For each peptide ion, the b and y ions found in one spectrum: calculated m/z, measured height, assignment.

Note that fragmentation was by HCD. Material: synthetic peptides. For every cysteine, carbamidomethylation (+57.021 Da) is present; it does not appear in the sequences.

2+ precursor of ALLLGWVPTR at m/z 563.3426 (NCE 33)
175.119: 46 "y1"
185.128: 392 "b2"
298.213: 359 "b3"
373.219: 234 "y3"
411.297: 20 "b4"
414.740: 9 "y7^2+"
468.318: 16 "b5"
471.282: 12 "y8^2+"
472.288: 125 "y4"
654.397: 20 "b6"
658.367: 196 "y5"
715.389: 1000 "y6"
753.466: 11 "b7"
828.473: 516 "y7"
941.557: 181 "y8"

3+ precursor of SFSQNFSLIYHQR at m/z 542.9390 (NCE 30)
175.119: 108 "y1"
220.622: 32 "y3^2+"
235.108: 402 "b2"
302.154: 108 "y4^2+"
303.178: 175 "y2"
358.696: 34 "y5^2+"
440.236: 383 "y3"
458.754: 152 "y7^2+"
532.288: 231 "y8^2+"
564.241: 31 "b5"
589.309: 312 "y9^2+"
603.300: 817 "y4"
653.339: 135 "y10^2+"
696.855: 1000 "y11^2+"
716.384: 465 "y5"
829.468: 288 "y6"
916.500: 575 "y7"
1063.568: 214 "y8"
1177.611: 259 "y9"

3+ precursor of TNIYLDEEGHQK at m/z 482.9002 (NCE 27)
147.113: 61 "y1"
216.098: 1000 "b2"
235.130: 26 "y4^2+"
275.171: 114 "y2"
299.651: 17 "y5^2+"
329.182: 147 "b3"
364.172: 78 "y6^2+"
412.230: 55 "y3"
421.686: 271 "y7^2+"
469.252: 234 "y4"
478.228: 863 "y8^2+"
492.245: 29 "b4"
559.759: 974 "y9^2+"
598.294: 206 "y5"
616.301: 566 "y10^2+"
673.323: 124 "y11^2+"
727.337: 281 "y6"
842.364: 801 "y7"
955.448: 604 "y8"
1118.511: 251 "y9"

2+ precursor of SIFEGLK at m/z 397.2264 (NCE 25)
147.113: 239 "y1"
201.123: 247 "b2"
260.197: 16 "y2"
297.168: 35 "y5^2+"
317.218: 99 "y3"
348.192: 106 "b3"
446.261: 1000 "y4"
593.329: 757 "y5"
706.413: 17 "y6"

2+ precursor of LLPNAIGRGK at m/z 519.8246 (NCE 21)
147.113: 2 "y1"
204.134: 3 "y2"
227.175: 57 "b2"
324.228: 1 "b3"
358.214: 1 "y7^2+"
360.235: 1 "y3"
406.741: 1000 "y8^2+"
417.257: 13 "y4"
418.261: 2 "b8^2+"
438.271: 1 "b4"
463.283: 23 "y9^2+"
509.308: 5 "b5"
530.341: 12 "y5"
601.378: 9 "y6"
622.392: 5 "b6"
715.421: 7 "y7"
812.474: 98 "y8"
835.515: 2 "b8"
892.536: 1 "b9"

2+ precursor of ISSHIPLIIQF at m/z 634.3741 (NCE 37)
166.086: 795 "y1"
201.123: 76 "b2"
294.145: 124 "y2"
425.214: 815 "b4"
538.298: 1000 "b5"
635.351: 156 "b6"
748.435: 645 "b7"
861.519: 494 "b8"

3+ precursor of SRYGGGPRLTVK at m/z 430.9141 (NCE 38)
147.113: 397 "y1"
244.140: 171 "b2"
246.181: 50 "y2"
338.164: 18 "b7^2+"
347.229: 12 "y3"
407.204: 48 "b3"
416.215: 1000 "b8^2+"
460.313: 15 "y4"
464.225: 87 "b4"
472.757: 178 "b9^2+"
521.247: 120 "b5"
523.281: 527 "b10^2+"
572.815: 40 "b11^2+"
578.268: 381 "b6"
675.321: 22 "b7"
831.422: 14 "b8"
884.531: 35 "y9"
1045.554: 49 "b10"

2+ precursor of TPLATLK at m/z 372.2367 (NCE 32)
147.113: 229 "y1"
199.108: 115 "b2"
260.197: 114 "y2"
312.192: 33 "b3"
321.713: 1000 "y6^2+"
361.245: 142 "y3"
383.229: 134 "b4"
432.282: 405 "y4"
484.277: 18 "b5"
545.366: 529 "y5"
642.419: 241 "y6"

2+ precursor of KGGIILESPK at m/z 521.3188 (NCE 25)
147.113: 48 "y1"
186.124: 78 "b2"
243.145: 13 "b3"
244.166: 410 "y2"
331.198: 379 "y3"
356.224: 153 "b7^2+"
356.229: 153 "b4"
399.740: 8 "b8^2+"
448.266: 8 "b9^2+"
457.271: 10 "y9^2+"
460.240: 93 "y4"
469.313: 116 "b5"
573.324: 203 "y5"
582.397: 75 "b6"
686.408: 266 "y6"
711.440: 195 "b7"
798.472: 254 "b8"
799.492: 99 "y7"
856.514: 172 "y8"
895.525: 36 "b9"
913.535: 1000 "y9"

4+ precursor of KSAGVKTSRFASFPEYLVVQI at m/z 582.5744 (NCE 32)
132.102: 257 "y1"
216.134: 9 "b2"
260.160: 206 "y2"
287.171: 9 "b3"
359.229: 59 "y3"
443.261: 25 "b5"
456.586: 17 "b13^3+"
488.937: 18 "b14^3+"
531.951: 219 "b15^3+"
567.325: 18 "b11^2+"
586.305: 240 "b16^3+"
610.841: 29 "b12^2+"
624.000: 64 "b17^3+"
684.375: 255 "b13^2+"
732.902: 20 "b14^2+"
797.423: 994 "b15^2+"
863.487: 12 "y7"
878.954: 1000 "b16^2+"
878.967: 1000 "y15^2+"
935.497: 676 "b17^2+"
985.031: 184 "b18^2+"
1034.565: 18 "b19^2+"
1367.743: 13 "b13"